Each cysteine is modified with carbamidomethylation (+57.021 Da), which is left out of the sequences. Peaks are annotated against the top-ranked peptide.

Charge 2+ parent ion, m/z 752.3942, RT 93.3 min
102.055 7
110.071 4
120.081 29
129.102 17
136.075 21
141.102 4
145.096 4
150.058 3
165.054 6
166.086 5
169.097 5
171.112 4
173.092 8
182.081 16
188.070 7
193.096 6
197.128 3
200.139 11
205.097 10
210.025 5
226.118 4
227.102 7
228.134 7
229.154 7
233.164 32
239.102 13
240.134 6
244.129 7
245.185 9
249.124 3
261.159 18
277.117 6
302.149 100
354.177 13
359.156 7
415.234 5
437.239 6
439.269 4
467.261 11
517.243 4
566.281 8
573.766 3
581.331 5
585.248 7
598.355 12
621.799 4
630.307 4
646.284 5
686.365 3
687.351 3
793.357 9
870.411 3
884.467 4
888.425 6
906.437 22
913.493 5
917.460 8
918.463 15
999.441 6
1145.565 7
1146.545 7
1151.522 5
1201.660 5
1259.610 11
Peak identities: 245.185 is y(2) | 598.355 is y(6) | 261.159 is b(2) | 793.357 is b(6) | 906.437 is b(7) | 1145.565 is b(10) | 1259.610 is b(11) | 630.307 is b(11)++ | 581.331 is y(6)-NH3 | 888.425 is b(7)-H2O | 621.799 is b(11)-NH3++ | 233.164 is a(2) | 240.134 is int. PAA | 354.177 is int. PAAN | 467.261 is int. PAANI | 517.243 is int. DCKI | 102.055 is imm. E | 120.081 is imm. F
Match: IFEDCKIPAANIL
Reliability: 0.90
Next best: none close
Modifications: only the fixed ones | Theoretical neutral mass: 1502.7803 Da | Mass error: -4.3 ppm | Matched intensity: 34% | Backbone bonds with an ion: 5 of 12 | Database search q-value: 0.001 | Observed mass: 1502.774 Da | Order not fixed by the main ion series: I1-F2, E3-K6, P8-A10

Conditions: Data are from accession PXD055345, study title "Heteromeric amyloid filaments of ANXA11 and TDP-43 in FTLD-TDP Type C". Biological source: Homo sapiens. Sample conditions: material: prefrontal cortex, sarkosyl-insoluble filament extract; clinical group: FTLD-TDP type C; extract: sarkosyl-insoluble, chymotrypsin digest; fraction: 1. The digesting enzyme was chymotrypsin. Tandem mass spectra were obtained on Q Exactive Plus by means of HCD fragmentation.